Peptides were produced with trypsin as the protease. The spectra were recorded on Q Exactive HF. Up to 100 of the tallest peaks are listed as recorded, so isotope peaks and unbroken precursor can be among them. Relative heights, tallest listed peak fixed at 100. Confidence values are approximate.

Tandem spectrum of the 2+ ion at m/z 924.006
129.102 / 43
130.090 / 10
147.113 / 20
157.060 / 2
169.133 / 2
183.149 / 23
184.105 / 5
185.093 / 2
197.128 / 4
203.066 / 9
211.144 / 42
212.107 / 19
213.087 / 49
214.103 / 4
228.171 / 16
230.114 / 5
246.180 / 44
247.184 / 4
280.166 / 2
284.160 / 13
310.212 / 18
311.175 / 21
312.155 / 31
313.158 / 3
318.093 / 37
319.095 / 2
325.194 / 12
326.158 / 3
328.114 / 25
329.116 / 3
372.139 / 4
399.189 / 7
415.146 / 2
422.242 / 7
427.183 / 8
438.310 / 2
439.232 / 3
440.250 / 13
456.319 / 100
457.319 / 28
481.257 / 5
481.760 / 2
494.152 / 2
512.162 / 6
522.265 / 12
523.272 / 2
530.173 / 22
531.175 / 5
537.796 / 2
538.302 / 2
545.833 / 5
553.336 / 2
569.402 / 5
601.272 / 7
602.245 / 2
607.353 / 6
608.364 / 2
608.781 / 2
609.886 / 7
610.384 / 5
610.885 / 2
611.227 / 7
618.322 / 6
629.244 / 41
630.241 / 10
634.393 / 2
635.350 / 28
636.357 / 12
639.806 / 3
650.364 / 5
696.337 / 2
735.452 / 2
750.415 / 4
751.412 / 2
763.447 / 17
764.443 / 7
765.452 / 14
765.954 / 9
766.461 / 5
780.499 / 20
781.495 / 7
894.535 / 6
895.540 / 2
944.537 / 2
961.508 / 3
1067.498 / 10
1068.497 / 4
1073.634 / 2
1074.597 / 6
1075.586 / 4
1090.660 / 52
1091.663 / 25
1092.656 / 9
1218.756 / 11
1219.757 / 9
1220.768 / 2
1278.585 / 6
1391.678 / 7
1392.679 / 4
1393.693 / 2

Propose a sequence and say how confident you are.
SDDPDVKPVNPNIPIVK
Conf.: fairly confident

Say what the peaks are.
129.102 = y1-H2O, 147.113 = y1, 169.133 = int PV-CO, 183.149 = int IP-CO, 185.093 = int DP-CO, 197.128 = int PV, 203.066 = b2, 211.144 = int IP, 213.087 = int DP, 228.171 = y2-H2O, 246.180 = y2, 247.184 = y2 isotope, 310.212 = int PIV, 312.155 = int PDV, 313.158 = int PDV isotope, 318.093 = b3, 319.095 = b3 isotope, 328.114 = int DDP, 329.116 = int DDP isotope, 415.146 = b4, 422.242 = int PNIP, 427.183 = int DPDV, 438.310 = y4-H2O, 439.232 = int NPNI, 440.250 = int PDVK, 456.319 = y4, 457.319 = y4 isotope, 512.162 = b5-H2O, 522.265 = int PVNPN, 523.272 = int PVNPN isotope, 530.173 = b5, 531.175 = b5 isotope, 545.833 = y10(2+), 569.402 = y5, 609.886 = y11(2+), 610.384 = y11(2+) isotope, 610.885 = y11(2+) 2nd isotope, 611.227 = b6-H2O, 629.244 = b6, 634.393 = int PNIPIV, 635.350 = int PVNPNI, 636.357 = int PVNPNI isotope, 639.806 = b12(2+), 696.337 = b13(2+), 765.452 = y14(2+), 765.954 = y14(2+) isotope, 766.461 = y14(2+) 2nd isotope, 780.499 = y7, 781.495 = y7 isotope, 894.535 = y8, 895.540 = y8 isotope, 1067.498 = b10, 1068.497 = b10 isotope, 1073.634 = y10-NH3, 1090.660 = y10, 1091.663 = y10 isotope, 1218.756 = y11, 1219.757 = y11 isotope, 1220.768 = y11 2nd isotope, 1278.585 = b12, 1391.678 = b13, 1392.679 = b13 isotope, 1393.693 = b13 2nd isotope

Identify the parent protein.
DNA-directed RNA polymerase subunit Rpo3 (rpo3, Q8U0E4), residues 108 to 124.